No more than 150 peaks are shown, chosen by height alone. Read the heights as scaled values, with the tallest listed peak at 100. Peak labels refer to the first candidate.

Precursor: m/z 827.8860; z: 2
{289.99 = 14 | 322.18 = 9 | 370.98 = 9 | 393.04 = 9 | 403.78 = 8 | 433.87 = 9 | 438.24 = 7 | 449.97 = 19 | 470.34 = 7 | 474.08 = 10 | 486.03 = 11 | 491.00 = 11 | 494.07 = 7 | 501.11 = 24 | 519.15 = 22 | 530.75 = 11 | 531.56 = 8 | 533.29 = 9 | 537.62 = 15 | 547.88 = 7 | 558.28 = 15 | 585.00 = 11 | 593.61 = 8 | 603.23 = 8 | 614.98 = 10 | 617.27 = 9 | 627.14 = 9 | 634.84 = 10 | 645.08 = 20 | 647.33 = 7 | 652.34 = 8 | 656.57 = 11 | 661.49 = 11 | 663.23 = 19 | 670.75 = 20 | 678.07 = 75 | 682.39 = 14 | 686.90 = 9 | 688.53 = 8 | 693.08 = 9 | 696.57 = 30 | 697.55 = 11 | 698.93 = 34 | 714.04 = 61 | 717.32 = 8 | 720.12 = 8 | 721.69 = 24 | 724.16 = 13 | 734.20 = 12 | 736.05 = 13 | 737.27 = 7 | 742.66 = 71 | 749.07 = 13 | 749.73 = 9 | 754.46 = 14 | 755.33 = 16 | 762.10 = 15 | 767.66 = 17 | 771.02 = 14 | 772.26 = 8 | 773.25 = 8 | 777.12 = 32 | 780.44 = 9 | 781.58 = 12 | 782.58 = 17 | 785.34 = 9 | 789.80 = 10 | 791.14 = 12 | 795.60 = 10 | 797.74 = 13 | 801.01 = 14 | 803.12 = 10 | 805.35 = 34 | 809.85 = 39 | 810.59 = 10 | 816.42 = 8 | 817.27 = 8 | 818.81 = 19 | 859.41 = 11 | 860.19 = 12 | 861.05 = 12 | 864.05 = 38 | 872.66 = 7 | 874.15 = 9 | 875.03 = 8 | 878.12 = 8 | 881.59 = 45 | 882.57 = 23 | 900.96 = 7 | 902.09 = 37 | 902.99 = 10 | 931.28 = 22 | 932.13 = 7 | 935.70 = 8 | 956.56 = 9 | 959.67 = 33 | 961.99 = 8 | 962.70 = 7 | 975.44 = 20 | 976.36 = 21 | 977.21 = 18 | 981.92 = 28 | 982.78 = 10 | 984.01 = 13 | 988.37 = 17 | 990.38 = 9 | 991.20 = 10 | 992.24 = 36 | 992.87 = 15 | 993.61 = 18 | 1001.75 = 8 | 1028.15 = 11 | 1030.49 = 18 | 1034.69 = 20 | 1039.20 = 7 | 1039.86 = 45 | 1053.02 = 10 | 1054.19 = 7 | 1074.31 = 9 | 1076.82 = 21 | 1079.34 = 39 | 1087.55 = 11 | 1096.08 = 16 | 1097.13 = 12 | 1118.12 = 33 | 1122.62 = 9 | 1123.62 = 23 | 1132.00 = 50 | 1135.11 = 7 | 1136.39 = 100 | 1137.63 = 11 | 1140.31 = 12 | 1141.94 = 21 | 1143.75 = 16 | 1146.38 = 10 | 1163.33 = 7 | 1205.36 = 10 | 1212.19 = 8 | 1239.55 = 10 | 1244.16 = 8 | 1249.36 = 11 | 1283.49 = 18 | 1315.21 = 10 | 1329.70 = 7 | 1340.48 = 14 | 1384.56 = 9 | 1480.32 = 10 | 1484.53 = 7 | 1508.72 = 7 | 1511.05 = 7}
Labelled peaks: {"322.18": "y2", "393.04": "y3", "449.97": "y4", "678.07": "y5", "777.12": "y6", "864.05": "y7", "992.24": "y8", "1079.34": "y9", "1136.39": "y10", "1283.49": "y11", "1340.48": "y12", "670.75": "y12^2", "698.93": "y13^2", "1484.53": "y14", "742.66": "y14^2", "519.15": "b6", "663.23": "b8", "791.14": "b9", "878.12": "b10", "1205.36": "b12", "1480.32": "b15", "501.11": "b6-H2O", "645.08": "b8-H2O", "773.25": "b9-H2O", "860.19": "b10-H2O", "491.00": "a6", "818.81": "precursor-H2O^2"}
Putative peptide: GLSGGFGSQSVC[Nethylmaleimide]GAFR
Conf.: almost certain
PTMs: N-ethylmaleimide on C12
Precursor mass error: +0.3 ppm
Bond coverage: 14 of 15
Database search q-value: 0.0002
Order not shown by the fragments: G1-L2

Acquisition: Protein cleavage by trypsin. Instrument: Orbitrap Fusion Lumos; fragmentation: CID. Fragment tolerance: 0.5 m/z.